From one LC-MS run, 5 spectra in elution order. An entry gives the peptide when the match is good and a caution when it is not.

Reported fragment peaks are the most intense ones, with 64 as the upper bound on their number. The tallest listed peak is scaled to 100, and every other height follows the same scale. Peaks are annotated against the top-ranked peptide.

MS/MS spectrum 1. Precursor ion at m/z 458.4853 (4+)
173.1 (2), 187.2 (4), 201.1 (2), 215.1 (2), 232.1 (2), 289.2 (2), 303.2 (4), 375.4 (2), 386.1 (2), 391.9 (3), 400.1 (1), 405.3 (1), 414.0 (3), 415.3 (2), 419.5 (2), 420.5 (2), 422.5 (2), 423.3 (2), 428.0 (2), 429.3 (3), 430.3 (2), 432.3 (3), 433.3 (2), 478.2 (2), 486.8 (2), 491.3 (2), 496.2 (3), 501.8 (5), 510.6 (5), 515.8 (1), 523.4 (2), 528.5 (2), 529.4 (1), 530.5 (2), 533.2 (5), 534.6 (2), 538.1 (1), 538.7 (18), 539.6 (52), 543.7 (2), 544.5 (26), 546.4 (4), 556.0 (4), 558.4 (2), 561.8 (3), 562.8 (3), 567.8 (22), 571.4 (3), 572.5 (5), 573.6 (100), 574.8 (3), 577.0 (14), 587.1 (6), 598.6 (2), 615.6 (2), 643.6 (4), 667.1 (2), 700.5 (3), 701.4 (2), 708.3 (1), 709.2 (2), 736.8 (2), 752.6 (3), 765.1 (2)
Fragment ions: -
Best match: unidentified

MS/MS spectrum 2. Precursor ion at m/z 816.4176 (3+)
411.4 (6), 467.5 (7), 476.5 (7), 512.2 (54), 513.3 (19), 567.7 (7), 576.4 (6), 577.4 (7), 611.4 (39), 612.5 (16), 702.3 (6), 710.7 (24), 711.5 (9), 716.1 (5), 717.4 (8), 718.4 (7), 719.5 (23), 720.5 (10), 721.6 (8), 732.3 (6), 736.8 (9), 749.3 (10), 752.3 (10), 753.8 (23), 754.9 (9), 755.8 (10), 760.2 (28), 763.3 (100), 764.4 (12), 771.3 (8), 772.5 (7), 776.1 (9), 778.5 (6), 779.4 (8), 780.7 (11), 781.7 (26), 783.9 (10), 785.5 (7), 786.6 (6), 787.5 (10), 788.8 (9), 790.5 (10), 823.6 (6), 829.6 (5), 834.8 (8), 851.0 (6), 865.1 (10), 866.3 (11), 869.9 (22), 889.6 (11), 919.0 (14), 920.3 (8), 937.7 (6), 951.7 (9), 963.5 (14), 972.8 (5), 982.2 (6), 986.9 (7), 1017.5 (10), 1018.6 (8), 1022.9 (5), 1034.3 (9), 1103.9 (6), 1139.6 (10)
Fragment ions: [(411.4, "y3"), (512.2, "y4"), (611.4, "y5"), (710.7, "y6"), (823.6, "y7"), (951.7, "y8"), (476.5, "y8 2+"), (716.1, "y12 2+"), (829.6, "y14 2+"), (865.1, "y15 2+"), (963.5, "y17 2+"), (717.4, "y19 3+"), (1103.9, "y20 2+"), (719.5, "b8"), (790.5, "b9"), (889.6, "b10"), (1017.5, "b11"), (749.3, "b15 2+"), (919.0, "b18 2+"), (513.3, "y4 isotope"), (612.5, "y5 isotope"), (711.5, "y6 isotope"), (720.5, "b8 isotope"), (1018.6, "b11 isotope")]
Best match: AVAGSHPVAVQC(+47.98)QEAQLVVTVHR - 85%
Chemical formula: C103H171N33O34S; Protein: Zona pellucida sperm-binding protein 3 (ZP3, P79762); Position in protein: 47-69; Organism: Gallus gallus

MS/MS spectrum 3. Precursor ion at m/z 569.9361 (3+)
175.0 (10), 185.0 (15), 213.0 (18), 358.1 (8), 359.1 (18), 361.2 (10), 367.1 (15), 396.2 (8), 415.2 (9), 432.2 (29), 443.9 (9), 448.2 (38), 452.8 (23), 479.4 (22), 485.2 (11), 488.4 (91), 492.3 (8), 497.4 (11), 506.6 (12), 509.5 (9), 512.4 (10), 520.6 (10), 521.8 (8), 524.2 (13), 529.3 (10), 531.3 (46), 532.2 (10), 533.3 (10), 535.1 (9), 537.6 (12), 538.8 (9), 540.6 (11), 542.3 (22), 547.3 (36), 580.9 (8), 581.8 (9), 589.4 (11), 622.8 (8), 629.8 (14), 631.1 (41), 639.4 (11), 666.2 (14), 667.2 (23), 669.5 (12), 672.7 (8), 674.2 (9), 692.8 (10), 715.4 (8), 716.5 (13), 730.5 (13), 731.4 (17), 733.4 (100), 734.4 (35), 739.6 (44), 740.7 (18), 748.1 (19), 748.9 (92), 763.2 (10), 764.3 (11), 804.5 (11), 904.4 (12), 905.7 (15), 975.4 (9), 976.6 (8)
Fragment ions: [(175.0, "y1"), (448.2, "y3"), (547.3, "y4"), (733.4, "y5"), (804.5, "y6"), (213.0, "b2"), (415.2, "b4"), (904.4, "b9"), (452.8, "b9 2+"), (975.4, "b10"), (488.4, "b10 2+"), (580.9, "b11 2+"), (631.1, "b12 2+"), (666.2, "b13 2+"), (359.1, "y2-H2O"), (529.3, "y4-H2O"), (715.4, "y5-H2O"), (734.4, "y5 isotope")]
Best match: IVSDGNGM(+15.99)NAWVAW(+15.99)R - 65%; IVSDGNGM(+15.99)NAW(+15.99)VAWR - 5%

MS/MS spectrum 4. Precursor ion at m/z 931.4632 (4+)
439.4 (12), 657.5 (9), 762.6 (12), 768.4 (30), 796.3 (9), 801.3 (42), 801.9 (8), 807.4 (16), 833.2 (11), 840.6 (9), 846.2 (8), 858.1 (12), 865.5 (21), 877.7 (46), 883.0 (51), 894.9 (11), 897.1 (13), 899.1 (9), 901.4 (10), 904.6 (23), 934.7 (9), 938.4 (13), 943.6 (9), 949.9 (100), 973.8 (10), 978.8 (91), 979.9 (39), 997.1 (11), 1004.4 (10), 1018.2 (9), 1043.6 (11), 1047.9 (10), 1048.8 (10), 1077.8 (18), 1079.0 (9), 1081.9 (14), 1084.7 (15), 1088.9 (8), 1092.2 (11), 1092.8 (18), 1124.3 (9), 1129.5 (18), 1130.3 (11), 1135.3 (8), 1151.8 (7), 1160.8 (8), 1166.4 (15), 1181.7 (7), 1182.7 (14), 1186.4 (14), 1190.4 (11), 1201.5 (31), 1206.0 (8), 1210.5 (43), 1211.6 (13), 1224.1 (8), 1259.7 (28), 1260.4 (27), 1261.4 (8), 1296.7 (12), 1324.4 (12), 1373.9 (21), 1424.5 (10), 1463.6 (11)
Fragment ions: [(877.7, "y7"), (439.4, "y7 2+"), (978.8, "y8"), (1077.8, "y9"), (1206.0, "y10"), (1088.9, "b20 2+"), (1160.8, "b22 2+"), (1210.5, "b23 2+"), (807.4, "b23 3+"), (1259.7, "b24 2+"), (883.0, "b25 3+"), (949.9, "b27 3+"), (762.6, "y6-H2O"), (1151.8, "b22-H2O 2+"), (1201.5, "b23-H2O 2+"), (1463.6, "b28-H2O 2+"), (979.9, "y8 isotope")]
Best match: HSSLNAAH(+57.02)NTVTFAAGLHEC(+57.02)GSVVQVTPDTLIYR - 10%; H(+57.02)SSLNAAHNTVTFAAGLHEC(+57.02)GSVVQVTPDTLIYR - 10%; HSSLNAAHNTVTFAAGLH(+57.02)EC(+57.02)GSVVQVTPDTLIYR - 5%; (+57.02)-HSSLNAAHNTVTFAAGLHEC(+57.02)GSVVQVTPDTLIYR - 5%

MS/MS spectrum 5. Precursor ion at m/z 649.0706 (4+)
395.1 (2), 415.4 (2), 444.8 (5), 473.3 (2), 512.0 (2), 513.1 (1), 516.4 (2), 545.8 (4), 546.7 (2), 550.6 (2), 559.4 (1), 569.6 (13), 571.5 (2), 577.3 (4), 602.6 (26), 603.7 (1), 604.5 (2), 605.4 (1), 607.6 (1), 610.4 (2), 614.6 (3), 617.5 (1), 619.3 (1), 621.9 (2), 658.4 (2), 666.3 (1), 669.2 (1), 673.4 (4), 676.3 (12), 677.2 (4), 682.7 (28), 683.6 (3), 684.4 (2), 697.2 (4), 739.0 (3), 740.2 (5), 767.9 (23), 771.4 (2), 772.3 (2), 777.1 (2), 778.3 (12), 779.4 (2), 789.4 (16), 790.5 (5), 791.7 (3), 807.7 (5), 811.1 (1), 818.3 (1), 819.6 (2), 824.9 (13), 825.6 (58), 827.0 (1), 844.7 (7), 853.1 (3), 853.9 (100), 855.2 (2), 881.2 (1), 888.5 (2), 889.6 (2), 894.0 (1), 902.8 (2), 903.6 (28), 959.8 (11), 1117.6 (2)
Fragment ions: [(545.8, "y9 2+"), (682.7, "y11 2+"), (739.0, "y12 2+"), (767.9, "y13 2+"), (824.9, "y14 2+"), (853.9, "y15 2+"), (569.6, "y15 3+"), (602.6, "y16 3+"), (959.8, "y17 2+"), (778.3, "y21 3+"), (577.3, "b5"), (676.3, "b6"), (789.4, "b7"), (1117.6, "b11"), (771.4, "b7-H2O"), (677.2, "b6 isotope"), (790.5, "b7 isotope")]
Best match: C(+71.04)SDEAVLVGDGLSWGRFGPWSKR - 70%

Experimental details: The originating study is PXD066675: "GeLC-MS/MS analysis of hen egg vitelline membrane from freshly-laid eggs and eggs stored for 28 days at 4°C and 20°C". Taxonomy: Gallus gallus. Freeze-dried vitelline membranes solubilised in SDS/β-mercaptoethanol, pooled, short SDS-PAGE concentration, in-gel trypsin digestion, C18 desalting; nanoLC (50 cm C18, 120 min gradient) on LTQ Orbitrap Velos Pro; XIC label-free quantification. Experimental condition: strain: Lohmann Tradition laying hens; material: egg vitelline membrane; time: 28 days storage; treatment: storage at 4 °C. Cleaved with trypsin. Data acquired on LTQ Orbitrap Velos. MS2 resolution: low (0.5 m/z tolerance).